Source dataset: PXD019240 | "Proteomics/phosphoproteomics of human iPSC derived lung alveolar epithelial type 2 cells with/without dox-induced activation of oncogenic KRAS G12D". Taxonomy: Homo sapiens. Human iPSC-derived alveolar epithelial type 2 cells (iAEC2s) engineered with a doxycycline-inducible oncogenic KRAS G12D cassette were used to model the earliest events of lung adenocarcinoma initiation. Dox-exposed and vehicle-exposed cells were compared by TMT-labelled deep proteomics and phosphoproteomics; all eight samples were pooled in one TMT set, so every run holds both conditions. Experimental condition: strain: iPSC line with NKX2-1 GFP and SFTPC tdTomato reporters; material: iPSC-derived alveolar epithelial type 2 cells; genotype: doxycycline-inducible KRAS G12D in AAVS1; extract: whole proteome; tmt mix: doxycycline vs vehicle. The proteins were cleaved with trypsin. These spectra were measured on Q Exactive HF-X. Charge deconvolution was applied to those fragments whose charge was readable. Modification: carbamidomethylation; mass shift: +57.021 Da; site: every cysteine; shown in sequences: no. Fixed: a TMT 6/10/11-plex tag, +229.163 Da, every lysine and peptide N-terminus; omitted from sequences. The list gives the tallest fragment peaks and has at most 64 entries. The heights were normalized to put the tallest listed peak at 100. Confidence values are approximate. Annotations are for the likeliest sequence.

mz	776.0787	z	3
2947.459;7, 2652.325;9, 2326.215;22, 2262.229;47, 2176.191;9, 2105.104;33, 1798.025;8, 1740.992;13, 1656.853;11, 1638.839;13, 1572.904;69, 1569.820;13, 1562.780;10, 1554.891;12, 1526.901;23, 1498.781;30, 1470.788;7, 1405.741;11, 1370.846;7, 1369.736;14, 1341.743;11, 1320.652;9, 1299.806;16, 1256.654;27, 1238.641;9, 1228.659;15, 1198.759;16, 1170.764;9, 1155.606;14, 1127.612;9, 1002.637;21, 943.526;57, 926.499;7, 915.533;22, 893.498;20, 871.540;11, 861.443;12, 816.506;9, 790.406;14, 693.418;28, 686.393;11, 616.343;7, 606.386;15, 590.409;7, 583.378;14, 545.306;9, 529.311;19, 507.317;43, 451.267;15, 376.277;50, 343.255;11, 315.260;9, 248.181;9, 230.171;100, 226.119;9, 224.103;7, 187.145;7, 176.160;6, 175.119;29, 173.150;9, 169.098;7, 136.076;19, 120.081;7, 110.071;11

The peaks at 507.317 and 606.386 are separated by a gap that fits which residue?
The interval measures 99.069 and matches valine (V), residue mass 99.068.

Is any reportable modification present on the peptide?
Yes - oxidation on M7.

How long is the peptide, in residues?
16 residues in total.

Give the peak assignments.
230.17 -> cleaved tag; 376.28 -> y1; 507.32 -> y2; 583.38 -> b3-NH3; 606.39 -> y3; 693.42 -> y4; 893.50 -> y6; 915.53 -> a6; 926.50 -> b6-NH3; 943.53 -> b6; 1155.61 -> b8-CH4SO; 1256.65 -> b9-CH4SO; 1320.65 -> b9; 1369.74 -> b10-CH4SO; 1498.78 -> b11-CH4SO; 1562.78 -> b11; 1569.82 -> b12-CH4SO; 1656.85 -> b13-CH4SO; 2326.22 -> precursor

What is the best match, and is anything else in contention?
TIRPMDM[Oxidation]ETIEASVMK [0.98]

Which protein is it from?
Pyruvate dehydrogenase E1 component subunit beta, mitochondrial (PDHB, P11177), residues 270 to 285.

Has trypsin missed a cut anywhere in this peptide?
There are none.

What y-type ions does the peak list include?
y1, y2, y3, y4 and y6.

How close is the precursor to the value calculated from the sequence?
The theoretical value, m/z 776.0789, yields a relative error of -0.2 ppm.